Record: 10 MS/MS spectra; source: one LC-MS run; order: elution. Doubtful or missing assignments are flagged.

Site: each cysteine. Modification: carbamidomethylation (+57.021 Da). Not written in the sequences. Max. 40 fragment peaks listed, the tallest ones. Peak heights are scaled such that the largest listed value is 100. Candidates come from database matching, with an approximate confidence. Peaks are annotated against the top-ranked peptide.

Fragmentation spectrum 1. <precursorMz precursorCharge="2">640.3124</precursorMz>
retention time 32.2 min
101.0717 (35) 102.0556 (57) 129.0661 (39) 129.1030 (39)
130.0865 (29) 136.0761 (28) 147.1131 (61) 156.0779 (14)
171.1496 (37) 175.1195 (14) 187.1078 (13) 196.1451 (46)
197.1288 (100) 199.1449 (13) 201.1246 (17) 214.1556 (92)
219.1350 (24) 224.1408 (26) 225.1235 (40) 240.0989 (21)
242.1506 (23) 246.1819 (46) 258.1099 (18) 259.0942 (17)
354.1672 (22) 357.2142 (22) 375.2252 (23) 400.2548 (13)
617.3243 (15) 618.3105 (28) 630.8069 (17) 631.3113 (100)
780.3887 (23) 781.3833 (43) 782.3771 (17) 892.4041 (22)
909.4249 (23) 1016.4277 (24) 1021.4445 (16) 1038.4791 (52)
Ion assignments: 147.1131: y1; 246.1819: y2; 375.2252: y3; 618.3105: y5; 1038.4791: y8; 242.1506: b2; 129.1030: y1-H2O; 130.0865: y1-NH3; 357.2142: y3-H2O; 892.4041: y7-NH3; 1021.4445: y8-NH3; 224.1408: b2-H2O; 225.1235: b2-NH3; 354.1672: b3-NH3; 1016.4277: b8-H2O; 101.0717: a1; 214.1556: a2; 631.3113: parent-H2O^2+; 240.0989: int(EQ-H2O); 258.1099: int(EQ); 102.0556: Imm-E; 136.0761: Imm-Y
Candidate peptides:
* QIEQYN(deam)QEVK (confidence 0.55)
* QIEQYNQ(deam)EVK (confidence 0.40)

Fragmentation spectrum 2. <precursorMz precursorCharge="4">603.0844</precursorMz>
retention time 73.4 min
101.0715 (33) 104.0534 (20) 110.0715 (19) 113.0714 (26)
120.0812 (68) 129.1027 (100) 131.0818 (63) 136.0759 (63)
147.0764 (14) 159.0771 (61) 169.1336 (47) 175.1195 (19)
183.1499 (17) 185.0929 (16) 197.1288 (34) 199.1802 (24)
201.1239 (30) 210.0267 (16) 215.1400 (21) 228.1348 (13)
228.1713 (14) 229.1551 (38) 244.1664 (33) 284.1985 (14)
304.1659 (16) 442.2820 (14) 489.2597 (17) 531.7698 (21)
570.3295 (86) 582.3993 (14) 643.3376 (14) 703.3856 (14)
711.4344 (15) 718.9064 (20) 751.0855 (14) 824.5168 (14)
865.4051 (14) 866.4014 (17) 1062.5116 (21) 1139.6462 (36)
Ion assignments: 244.1664: y2; 582.3993: y5; 711.4344: y6; 824.5168: y7; 1139.6462: y10; 570.3295: y10^2+; 718.9064: y13^2+; 159.0771: b2; 129.1027: y1-H2O; 131.0818: a2; 101.0715: Imm-Q; 104.0534: Imm-M
Candidate peptides:
* ASSEQEIVKTPVPSMLEKPLPK selected as M+1 (confidence 0.90)
Theoretical neutral mass: 2407.3032 Da

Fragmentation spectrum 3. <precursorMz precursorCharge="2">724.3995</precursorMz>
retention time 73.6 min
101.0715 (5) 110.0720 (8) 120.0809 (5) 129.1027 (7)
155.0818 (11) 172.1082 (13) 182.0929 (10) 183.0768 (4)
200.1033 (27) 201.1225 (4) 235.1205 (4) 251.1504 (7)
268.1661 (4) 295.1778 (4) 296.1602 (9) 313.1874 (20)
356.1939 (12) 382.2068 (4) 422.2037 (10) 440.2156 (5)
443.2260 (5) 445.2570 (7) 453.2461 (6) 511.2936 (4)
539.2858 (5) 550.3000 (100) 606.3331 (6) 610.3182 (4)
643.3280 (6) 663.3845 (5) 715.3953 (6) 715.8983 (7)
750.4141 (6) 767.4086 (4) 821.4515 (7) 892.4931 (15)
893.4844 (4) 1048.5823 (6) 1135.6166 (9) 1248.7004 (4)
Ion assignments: 356.1939: y3; 453.2461: y4; 550.3000: y5; 663.3845: y6; 750.4141: y7; 821.4515: y8; 892.4931: y9; 1048.5823: y11; 1135.6166: y12; 1248.7004: y13; 200.1033: b2; 313.1874: b3; 201.1225: y2-H2O; 182.0929: b2-H2O; 183.0768: b2-NH3; 295.1778: b3-H2O; 296.1602: b3-NH3; 382.2068: b4-H2O; 440.2156: b5-NH3; 539.2858: b6-NH3; 610.3182: b7-NH3; 767.4086: b9-H2O; 606.3331: b13-H2O^2+; 101.0715: a1; 172.1082: a2; 715.3953: parent-H2O^2+; 235.1205: int(PH); 251.1504: int(HL); 445.2570: int(LPPH); 110.0720: Imm-H; 715.8983: parent-H2O^2+ 13C
Candidate peptides:
* QAISGVAASLPPHLS (confidence 0.99)
Theoretical neutral mass: 1446.7831 Da
Error: +0.9 ppm
Cleavage: one end was not made by the enzyme

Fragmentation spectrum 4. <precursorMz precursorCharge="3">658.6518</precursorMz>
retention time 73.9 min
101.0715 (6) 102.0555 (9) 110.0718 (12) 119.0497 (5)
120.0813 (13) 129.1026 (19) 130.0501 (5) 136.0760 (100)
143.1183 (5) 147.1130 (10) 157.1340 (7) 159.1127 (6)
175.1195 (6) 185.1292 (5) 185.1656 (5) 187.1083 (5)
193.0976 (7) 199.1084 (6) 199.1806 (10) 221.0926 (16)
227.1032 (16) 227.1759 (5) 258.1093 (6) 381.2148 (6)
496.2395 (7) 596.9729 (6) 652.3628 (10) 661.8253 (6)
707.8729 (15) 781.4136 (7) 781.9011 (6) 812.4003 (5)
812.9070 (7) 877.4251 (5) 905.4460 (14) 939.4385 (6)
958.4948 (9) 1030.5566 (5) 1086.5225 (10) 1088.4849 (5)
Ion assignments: 147.1130: y1; 381.2148: y3; 496.2395: y4; 939.4385: y8; 1086.5225: y9; 661.8253: y11^2+; 812.4003: y14^2+; 905.4460: y16^2+; 221.0926: b2; 129.1026: y1-H2O; 193.0976: a2; 101.0715: Imm-Q; 102.0555: Imm-E; 110.0718: Imm-H; 120.0813: Imm-F; 136.0760: Imm-Y; 812.9070: y14^2+ 13C
Candidate peptides:
* YGETSLHVFSDQIDYAK selected as M+1 (confidence 0.99)
Theoretical neutral mass: 1971.9214 Da

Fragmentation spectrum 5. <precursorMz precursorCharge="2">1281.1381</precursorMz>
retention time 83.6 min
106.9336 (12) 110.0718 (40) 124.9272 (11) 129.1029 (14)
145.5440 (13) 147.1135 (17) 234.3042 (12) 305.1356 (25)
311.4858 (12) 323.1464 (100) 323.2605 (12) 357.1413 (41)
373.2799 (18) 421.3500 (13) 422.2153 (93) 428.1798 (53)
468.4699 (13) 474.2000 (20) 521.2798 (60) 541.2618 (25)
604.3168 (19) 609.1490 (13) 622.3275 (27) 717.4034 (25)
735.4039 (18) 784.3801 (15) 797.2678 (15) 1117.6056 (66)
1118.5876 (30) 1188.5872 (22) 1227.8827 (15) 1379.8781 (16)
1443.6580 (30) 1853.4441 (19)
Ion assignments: 147.1135: y1; 373.2799: y3; 1117.6056: y10; 323.1464: b3; 422.2153: b4; 521.2798: b5; 622.3275: b6; 735.4039: b7; 1443.6580: b13; 129.1029: y1-H2O; 305.1356: b3-H2O; 604.3168: b6-H2O; 717.4034: b7-H2O; 474.2000: int(PFND); 110.0718: Imm-H
Candidate peptides:
* NAHVVTIDSYEDVPFNDEAALLK selected as M+1 (confidence 0.80)
* NAHVVTIDSYEDVPFN(deam)DEAALLK (confidence 0.10)

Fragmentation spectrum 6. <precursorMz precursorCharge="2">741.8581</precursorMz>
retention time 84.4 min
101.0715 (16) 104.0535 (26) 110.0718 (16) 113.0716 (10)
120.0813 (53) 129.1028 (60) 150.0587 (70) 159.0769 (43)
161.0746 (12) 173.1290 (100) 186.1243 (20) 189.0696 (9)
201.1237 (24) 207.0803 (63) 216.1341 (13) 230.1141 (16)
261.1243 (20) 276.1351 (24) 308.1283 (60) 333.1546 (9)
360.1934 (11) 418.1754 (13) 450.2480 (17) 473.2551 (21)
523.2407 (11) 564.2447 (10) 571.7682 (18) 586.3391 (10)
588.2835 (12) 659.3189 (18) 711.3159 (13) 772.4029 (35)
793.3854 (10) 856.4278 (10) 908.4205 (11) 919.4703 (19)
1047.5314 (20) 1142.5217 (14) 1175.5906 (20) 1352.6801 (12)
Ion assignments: 150.0587: y1; 207.0803: y2; 308.1283: y3; 564.2447: y6; 711.3159: y7; 186.1243: b2; 473.2551: b5; 588.2835: b6; 659.3189: b7; 772.4029: b8; 919.4703: b9; 1047.5314: b10; 1175.5906: b12; 189.0696: y2-H2O; 418.1754: y5-H2O; 159.0769: int(TG); 230.1141: int(GAT); 276.1351: int(FQ); 333.1546: int(FQG); 101.0715: Imm-Q; 104.0535: Imm-M; 120.0813: Imm-F
Candidate peptides:
* GKGMVDALFQGATGM (confidence 0.99)
Theoretical neutral mass: 1481.7007 Da
Error: +0.7 ppm
Cleavage: one end was not made by the enzyme

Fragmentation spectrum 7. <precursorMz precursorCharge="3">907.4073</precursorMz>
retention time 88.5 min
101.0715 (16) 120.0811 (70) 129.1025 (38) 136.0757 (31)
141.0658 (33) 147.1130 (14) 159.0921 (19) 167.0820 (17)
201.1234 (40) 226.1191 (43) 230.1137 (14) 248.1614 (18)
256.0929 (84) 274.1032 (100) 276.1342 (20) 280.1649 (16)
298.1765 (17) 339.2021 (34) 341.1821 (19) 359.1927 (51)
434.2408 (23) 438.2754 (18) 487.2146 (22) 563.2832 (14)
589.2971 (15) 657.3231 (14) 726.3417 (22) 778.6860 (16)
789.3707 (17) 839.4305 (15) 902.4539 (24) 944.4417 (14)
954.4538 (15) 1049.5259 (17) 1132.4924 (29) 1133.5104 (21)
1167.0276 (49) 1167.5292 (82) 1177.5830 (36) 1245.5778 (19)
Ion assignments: 147.1130: y1; 248.1614: y2; 434.2408: y3; 563.2832: y4; 726.3417: y5; 839.4305: y6; 954.4538: y7; 1167.5292: y18^2+; 274.1032: b3; 129.1025: y1-H2O; 141.0658: b2-H2O; 256.0929: b3-H2O; 136.0757: Imm-Y; 159.0921: Imm-W
Candidate peptides:
* GTDIPQ(deam)LVKDECYDMDLYEWTK (confidence 0.65)
* GTDIPQLVKDECYDMDLYEWTK selected as M+1 (confidence 0.25)

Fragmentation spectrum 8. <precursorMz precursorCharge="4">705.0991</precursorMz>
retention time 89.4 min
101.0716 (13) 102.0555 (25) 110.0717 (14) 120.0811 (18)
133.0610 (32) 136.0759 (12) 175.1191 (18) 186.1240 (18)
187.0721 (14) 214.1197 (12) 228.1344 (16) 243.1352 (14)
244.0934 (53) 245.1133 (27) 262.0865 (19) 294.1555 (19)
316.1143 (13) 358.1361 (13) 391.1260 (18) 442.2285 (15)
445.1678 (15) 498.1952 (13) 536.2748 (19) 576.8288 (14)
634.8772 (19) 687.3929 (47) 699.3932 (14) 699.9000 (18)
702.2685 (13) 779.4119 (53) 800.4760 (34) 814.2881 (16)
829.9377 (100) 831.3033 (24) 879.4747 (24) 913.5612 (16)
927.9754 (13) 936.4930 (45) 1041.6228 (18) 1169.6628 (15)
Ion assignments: 175.1191: y1; 687.3929: y6; 800.4760: y7; 913.5612: y8; 1041.6228: y9; 634.8772: y11^2+; 699.3932: y12^2+; 779.4119: y13^2+; 829.9377: y14^2+; 879.4747: y15^2+; 936.4930: y16^2+; 244.0934: b2; 358.1361: b3; 445.1678: b4; 702.2685: b7; 831.3033: b8; 576.8288: y10-NH3^2+; 927.9754: y16-NH3^2+; 498.1952: b5-H2O; 814.2881: b8-NH3; 186.1240: int(NV-CO); 187.0721: int(GE); 214.1197: int(NV); 228.1344: int(IN); 243.1352: int(EI); 262.0865: int(TC); 316.1143: int(GEE); 391.1260: int(TCE); 101.0716: Imm-Q; 102.0555: Imm-E; 699.9000: y12^2+ 13C
Candidate peptides:
* DQNSAGEEINVTCEVQQLLGNNKVR selected as M+2 (confidence 0.99)
Theoretical neutral mass: 2814.3566 Da

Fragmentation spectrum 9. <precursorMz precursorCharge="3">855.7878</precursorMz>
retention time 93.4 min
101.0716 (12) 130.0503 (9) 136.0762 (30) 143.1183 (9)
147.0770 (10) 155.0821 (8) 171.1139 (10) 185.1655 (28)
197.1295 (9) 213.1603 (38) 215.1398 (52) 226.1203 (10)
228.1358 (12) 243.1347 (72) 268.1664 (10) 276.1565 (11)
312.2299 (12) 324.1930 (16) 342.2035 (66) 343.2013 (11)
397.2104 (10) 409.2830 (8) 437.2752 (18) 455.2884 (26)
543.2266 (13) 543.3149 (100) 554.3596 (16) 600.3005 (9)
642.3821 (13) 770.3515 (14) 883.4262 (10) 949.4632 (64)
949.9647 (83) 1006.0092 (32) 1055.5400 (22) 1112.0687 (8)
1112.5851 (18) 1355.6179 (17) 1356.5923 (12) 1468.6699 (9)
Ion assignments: 276.1565: y2; 543.3149: y5; 642.3821: y6; 949.4632: y17^2+; 1006.0092: y18^2+; 1055.5400: y19^2+; 243.1347: b2; 342.2035: b3; 455.2884: b4; 554.3596: b5; 324.1930: b3-H2O; 437.2752: b4-H2O; 215.1398: a2; 143.1183: int(GI-CO); 155.0821: int(PG); 171.1139: int(GI); 185.1655: int(LV-CO); 197.1295: int(VP); 213.1603: int(LV); 268.1664: int(PGI); 312.2299: int(VIV); 397.2104: int(PGIE); 949.9647: y17^2+ 13C
Candidate peptides:
* ELVIVLPNCLSDHMTSLVPGIEK selected as M+1 (confidence 0.90)
Theoretical neutral mass: 2563.3390 Da

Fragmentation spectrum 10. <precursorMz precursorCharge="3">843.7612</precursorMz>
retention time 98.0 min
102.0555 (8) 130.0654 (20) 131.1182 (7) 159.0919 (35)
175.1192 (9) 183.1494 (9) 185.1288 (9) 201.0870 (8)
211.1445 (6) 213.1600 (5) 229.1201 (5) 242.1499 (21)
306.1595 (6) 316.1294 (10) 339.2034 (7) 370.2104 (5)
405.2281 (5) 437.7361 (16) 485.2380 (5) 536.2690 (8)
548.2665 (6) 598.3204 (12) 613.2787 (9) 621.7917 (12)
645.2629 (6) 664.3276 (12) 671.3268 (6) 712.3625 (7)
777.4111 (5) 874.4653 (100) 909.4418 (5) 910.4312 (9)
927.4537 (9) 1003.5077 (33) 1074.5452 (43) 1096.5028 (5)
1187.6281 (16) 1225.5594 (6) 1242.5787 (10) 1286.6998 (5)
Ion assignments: 175.1192: y1; 306.1595: y2; 405.2281: y3; 536.2690: y4; 664.3276: y5; 777.4111: y6; 874.4653: y7; 437.7361: y7^2+; 1003.5077: y8; 1074.5452: y9; 1187.6281: y10; 1286.6998: y11; 242.1499: b2; 370.2104: b3; 485.2380: b4; 598.3204: b5; 712.3625: b6; 927.4537: b8; 1242.5787: b10; 909.4418: b8-H2O; 910.4312: b8-NH3; 1096.5028: b9-NH3; 1225.5594: b10-NH3; 183.1494: int(PI-CO); 185.1288: int(LA); 201.0870: int(AE); 211.1445: int(PI); 213.1600: int(VL); 229.1201: int(DL); 316.1294: int(WE); 339.2034: int(PIQ); 102.0555: Imm-E; 159.0919: Imm-W
Candidate peptides:
* LQQDLNNTWEVLAEPIQMVMR selected as M+1 (confidence 0.99)
Theoretical neutral mass: 2527.2563 Da

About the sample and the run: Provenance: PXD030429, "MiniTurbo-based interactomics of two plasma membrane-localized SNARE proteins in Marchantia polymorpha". Species: Marchantia polymorpha. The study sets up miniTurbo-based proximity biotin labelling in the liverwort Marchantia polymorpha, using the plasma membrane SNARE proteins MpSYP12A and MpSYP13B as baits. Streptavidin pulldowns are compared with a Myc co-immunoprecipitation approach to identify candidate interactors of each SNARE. The protease here was trypsin. How were the spectra acquired? On Q Exactive, using HCD.